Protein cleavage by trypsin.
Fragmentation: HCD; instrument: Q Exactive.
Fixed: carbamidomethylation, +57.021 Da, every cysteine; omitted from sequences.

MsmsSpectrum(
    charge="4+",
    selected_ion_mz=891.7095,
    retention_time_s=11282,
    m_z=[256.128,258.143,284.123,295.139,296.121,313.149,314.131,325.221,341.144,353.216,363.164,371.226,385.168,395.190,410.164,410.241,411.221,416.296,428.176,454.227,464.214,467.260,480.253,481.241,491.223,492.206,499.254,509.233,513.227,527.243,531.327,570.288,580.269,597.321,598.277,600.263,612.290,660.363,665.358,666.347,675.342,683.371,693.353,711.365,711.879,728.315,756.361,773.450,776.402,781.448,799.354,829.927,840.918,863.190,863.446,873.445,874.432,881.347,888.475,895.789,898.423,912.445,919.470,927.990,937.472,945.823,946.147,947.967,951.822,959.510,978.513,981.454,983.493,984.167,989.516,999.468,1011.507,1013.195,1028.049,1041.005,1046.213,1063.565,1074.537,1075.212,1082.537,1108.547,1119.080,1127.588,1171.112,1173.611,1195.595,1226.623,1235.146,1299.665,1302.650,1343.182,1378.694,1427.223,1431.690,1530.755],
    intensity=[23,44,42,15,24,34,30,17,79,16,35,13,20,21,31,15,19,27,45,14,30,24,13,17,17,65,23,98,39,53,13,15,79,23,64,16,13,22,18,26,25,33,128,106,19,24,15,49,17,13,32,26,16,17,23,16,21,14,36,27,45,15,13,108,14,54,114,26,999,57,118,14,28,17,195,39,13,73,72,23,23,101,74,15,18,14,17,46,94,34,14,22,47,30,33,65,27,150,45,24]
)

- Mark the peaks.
  y26+++ at 951.822, y27+++ at 989.516, y26++ at 1427.223, b8-H2O at 693.353, y17++ at 978.513, y16++ at 927.990, b8 at 711.365, y19++ at 1063.565, b6-H2O at 509.233, y21++ at 1171.112, b7-H2O at 580.269, b4 at 341.144, y9 at 1074.537, y28+++ at 1013.195, y18++ at 1028.049, y24++ at 1343.182, b7 at 598.277, y8 at 959.510, b6 at 527.243, y6 at 773.450, y22++ at 1235.146, y20++ at 1127.588, b5 at 428.176, y12 at 1431.690, int(SVA) at 258.143, int(GPE) at 284.123, int(PASEQ) at 513.227, y7 at 888.475, a4 at 313.149, y10 at 1173.611, y11 at 1302.650, a8 at 683.371, b5-H2O at 410.164, y23++ at 1299.665, int(PES) at 314.131, y24+++ at 895.789, y3 at 416.296, y25++ at 1378.694, y14++ at 829.927, y13 at 1530.755, int(PES-H2O) at 296.121, y32++++ iso1 at 863.446, int(PESVAL) at 597.321, int(PAS) at 256.128, y29+++ at 1046.213, y5 at 660.363, y22-NH3++ at 1226.623, int(PASE) at 385.168, y20-NH3++ at 1119.080, int(PVK) at 325.221, y32++++ at 863.190, int(PASEQS) at 600.263, int(ALPA) at 353.216, a7 at 570.288, y30+++ at 1075.212, y8++ at 480.253, y25+++ at 919.470, y4 at 531.327, int(SVAL) at 371.226

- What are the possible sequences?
  GGPESVALPASEQSQAVTPVKVEEVDADLEDLKR
Assignment confidence: almost certain